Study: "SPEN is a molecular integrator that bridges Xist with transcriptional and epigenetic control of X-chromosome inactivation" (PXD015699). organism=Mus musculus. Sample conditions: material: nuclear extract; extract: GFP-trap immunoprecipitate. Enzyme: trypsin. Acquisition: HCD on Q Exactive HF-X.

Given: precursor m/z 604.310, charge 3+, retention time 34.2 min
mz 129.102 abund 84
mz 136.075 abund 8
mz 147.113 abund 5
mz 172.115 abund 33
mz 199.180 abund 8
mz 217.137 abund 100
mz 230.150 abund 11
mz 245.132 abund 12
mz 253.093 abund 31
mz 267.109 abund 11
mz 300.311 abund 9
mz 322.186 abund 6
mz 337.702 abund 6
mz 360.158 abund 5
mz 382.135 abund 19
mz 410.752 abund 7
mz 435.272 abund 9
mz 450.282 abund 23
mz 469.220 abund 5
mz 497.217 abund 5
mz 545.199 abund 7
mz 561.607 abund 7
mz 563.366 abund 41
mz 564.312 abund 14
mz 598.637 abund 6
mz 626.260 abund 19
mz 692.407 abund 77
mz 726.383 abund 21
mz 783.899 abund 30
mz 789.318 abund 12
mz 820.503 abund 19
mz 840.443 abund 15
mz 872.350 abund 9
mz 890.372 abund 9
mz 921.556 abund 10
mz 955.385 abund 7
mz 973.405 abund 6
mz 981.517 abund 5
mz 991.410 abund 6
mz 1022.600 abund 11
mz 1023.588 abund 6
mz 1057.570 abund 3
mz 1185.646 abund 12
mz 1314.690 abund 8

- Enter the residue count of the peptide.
  It contains 14 residues.

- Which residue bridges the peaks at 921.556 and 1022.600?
  The peaks are 101.044 apart, matching threonine (T) with residue mass 101.048.

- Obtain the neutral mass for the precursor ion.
  With 1.00728 as the proton mass, (m/z − 1.00728) × 3 = 1809.908 Da.

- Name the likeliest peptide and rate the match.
  MLDHEYTTKEIFRK (confidence 99%)

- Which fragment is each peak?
  147.11 y1
450.28 y3
563.37 y4
692.41 y5
820.50 y6
410.75 y6^2+
921.56 y7
1022.60 y8
1185.65 y9
1314.69 y10
726.38 y11^2+
783.90 y12^2+
840.44 y13^2+
245.13 b2
360.16 b3
497.22 b4
626.26 b5
789.32 b6
890.37 b7
991.41 b8
129.10 y1-18
337.70 y5-18^2+
872.35 b7-18
973.41 b8-18
217.14 a2
469.22 a4
598.64 parent-17^3+
230.15 internal-TK
253.09 internal-DH
267.11 internal-HE
382.14 internal-DHE
545.20 internal-DHEY
136.08 imm. Y